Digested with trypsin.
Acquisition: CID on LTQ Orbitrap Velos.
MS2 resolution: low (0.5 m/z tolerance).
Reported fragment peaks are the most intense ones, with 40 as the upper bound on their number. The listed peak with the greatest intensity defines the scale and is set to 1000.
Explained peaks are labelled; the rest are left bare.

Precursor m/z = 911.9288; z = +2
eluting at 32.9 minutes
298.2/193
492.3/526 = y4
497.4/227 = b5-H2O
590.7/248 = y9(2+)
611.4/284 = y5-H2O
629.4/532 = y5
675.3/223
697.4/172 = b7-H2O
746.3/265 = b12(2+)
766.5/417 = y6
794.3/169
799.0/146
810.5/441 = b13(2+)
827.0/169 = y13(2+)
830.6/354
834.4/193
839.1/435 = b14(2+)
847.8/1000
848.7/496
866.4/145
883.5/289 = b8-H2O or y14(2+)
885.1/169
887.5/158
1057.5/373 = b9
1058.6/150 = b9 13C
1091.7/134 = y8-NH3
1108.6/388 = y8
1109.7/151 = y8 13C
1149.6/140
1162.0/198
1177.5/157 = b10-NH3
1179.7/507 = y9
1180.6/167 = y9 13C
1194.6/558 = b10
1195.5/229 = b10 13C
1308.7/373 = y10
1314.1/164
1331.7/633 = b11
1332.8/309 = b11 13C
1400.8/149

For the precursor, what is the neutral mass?
Mass (neutral) 1821.843 Da, computed as (m/z − 1.00728) × 2.

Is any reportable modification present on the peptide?
Yep: carbamidomethylation on C12.

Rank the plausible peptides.
GLGTWEAWRHHC(cam)QGK - 0.99

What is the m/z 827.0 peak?
m/z 827.0 is identified as y13(2+), representing the last 13 residues (GTWEAWRHHCQGK), charge 2+.

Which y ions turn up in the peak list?
y4, y5, y6, y8, y9, y10 and y13.

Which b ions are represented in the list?
b9, b10, b11, b12, b13 and b14.

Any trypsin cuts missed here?
1 altogether: after R9.